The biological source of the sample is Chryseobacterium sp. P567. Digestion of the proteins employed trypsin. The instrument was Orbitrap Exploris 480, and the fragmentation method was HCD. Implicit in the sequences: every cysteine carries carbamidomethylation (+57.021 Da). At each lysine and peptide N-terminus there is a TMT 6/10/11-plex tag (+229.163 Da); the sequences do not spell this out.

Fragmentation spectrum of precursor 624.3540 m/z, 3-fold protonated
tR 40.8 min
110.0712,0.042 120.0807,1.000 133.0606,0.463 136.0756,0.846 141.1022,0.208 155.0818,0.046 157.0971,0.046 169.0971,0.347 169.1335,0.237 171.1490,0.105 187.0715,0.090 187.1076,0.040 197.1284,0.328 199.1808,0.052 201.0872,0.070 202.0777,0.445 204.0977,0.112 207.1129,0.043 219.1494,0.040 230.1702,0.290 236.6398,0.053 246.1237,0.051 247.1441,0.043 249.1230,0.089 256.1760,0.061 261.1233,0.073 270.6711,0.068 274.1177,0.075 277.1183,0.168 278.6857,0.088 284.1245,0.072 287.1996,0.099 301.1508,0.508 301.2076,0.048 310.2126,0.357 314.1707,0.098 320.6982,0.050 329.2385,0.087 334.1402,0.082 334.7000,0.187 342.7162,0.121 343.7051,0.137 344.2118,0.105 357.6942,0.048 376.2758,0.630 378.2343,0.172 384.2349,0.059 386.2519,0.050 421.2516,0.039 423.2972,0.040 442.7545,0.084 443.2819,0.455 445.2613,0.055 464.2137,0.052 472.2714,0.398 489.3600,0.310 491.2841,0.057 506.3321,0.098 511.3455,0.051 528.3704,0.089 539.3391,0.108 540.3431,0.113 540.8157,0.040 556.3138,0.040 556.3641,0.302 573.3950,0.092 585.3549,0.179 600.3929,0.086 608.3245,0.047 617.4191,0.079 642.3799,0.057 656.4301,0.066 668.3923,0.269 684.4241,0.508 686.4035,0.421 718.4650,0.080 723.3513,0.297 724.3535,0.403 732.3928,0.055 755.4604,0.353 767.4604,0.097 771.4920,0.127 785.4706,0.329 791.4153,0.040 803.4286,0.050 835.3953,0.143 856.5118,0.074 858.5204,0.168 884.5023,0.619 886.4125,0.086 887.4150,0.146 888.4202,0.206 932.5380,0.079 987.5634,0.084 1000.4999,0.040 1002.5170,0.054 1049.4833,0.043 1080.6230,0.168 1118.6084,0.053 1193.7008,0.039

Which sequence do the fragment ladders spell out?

The precursor appears at m/z 624.3540 with charge 3+; its neutral mass is 1870.040 Da.

Reading from the C-terminal end, the y series starts at water plus a proton (19.018):
y1 133.0606: +114.0428 = N
y2 204.0977: +71.0371 = A
y3 301.1508: +97.0531 = P
y4 464.2137: +163.0629 = Y
Gap between the last y ion and the whole peptide (MH+): 1406.83 = an unassigned stretch

b ions in order from the N-terminus, measured from a proton (1.007):
b1 329.2385: +328.2312 = V with the terminal +229.16
b2 443.2819: +114.0434 = N
b3 556.3641: +113.0822 = L/I
b4 684.4241: +128.0600 = Q
b5 755.4604: +71.0363 = A
b6 884.5023: +129.0419 = E
b8 1080.6230: +196.1207 = a gap (could be P + V, in either order)
b9 1193.7008: +113.0778 = L/I

From b 1193.7008, y 464.2137 and the neutral mass: 214.14 = a gap (could be L/I + T, in either order)

Together the steps give VNLQAE[196.1207]L[214.14]YPAN, with each open stretch written as its mass. Read L as L or I.

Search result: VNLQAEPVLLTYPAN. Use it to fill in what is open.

Gap 196.1207 -> PV (196.121)
Gap 214.14 -> LT (214.132)
Its calculated mass is 1870.040 Da, and the precursor gives 1870.040.

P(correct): 99%
Interpreted peaks:
* 136.08 = imm(Y)
* 884.50 = b6
* 301.15 = y3
* 684.42 = b4
* 133.06 = y1
* 443.28 = b2
* 310.21 = int(PVL)
* 755.46 = b5
* 556.36 = b3
* 230.17 = whole tag
* 1080.62 = b8
* 204.10 = y2
* 539.34 = b3-NH3
* 187.07 = y2-NH3
* 528.37 = a3
* 329.24 = b1
* 856.51 = a6
* 284.12 = y3-NH3
* 656.43 = a4
* 491.28 = int(LLTY)
* 464.21 = y4
* 423.30 = int(PVLL)
* 1193.70 = b9